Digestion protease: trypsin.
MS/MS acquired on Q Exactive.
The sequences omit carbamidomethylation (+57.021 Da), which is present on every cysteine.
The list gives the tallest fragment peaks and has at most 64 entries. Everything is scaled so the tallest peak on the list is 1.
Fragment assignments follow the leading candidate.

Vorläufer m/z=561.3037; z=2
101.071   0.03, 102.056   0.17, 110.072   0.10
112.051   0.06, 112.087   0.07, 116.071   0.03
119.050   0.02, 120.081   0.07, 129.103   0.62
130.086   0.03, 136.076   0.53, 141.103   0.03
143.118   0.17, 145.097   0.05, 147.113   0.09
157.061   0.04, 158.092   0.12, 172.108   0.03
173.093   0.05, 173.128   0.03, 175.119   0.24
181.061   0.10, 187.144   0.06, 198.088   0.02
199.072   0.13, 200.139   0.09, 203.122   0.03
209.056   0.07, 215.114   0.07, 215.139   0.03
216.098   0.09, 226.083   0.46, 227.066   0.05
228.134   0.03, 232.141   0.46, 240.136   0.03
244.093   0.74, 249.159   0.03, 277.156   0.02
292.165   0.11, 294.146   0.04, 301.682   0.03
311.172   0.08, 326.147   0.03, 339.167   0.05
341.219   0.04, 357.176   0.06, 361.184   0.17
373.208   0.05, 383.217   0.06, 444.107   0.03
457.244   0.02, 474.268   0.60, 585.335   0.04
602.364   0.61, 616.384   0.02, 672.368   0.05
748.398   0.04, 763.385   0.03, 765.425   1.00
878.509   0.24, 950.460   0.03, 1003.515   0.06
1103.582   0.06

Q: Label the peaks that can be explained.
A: y(1) +R 175.119; y(2) +G 232.141; y(3) +E 361.184; y(4) +L 474.268; y(5) +K 602.364; y(5)²⁺ 301.682; y(6) +Y 765.425; y(6)²⁺ 383.217; y(7) +I 878.509; b(2) +EN 244.093; b(3) +I 357.176; y(1)-NH3 158.092; y(2)-NH3 215.114; y(4)-NH3 457.244; y(5)-NH3 585.335; y(6)-NH3 748.398; b(2)-H2O 226.083; b(2)-NH3 227.066; b(3)-H2O 339.167; a(1) 102.056; a(2) 216.098; int(NI-CO) 200.139; int(NI) 228.134; int(IY-CO) 249.159; int(IY) 277.156; int(YK) 292.165; imm R-NH3 112.087; imm Y 136.076

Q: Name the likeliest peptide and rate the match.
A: ENIYKLEGR
Probability correct: 99%
Next best: nothing close

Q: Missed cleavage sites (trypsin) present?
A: It contains 1, located after K5.

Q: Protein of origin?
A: Xanthine permease (HMPREF9195_00174, A0AA87NTC7, Treponema medium), residues 6 to 14.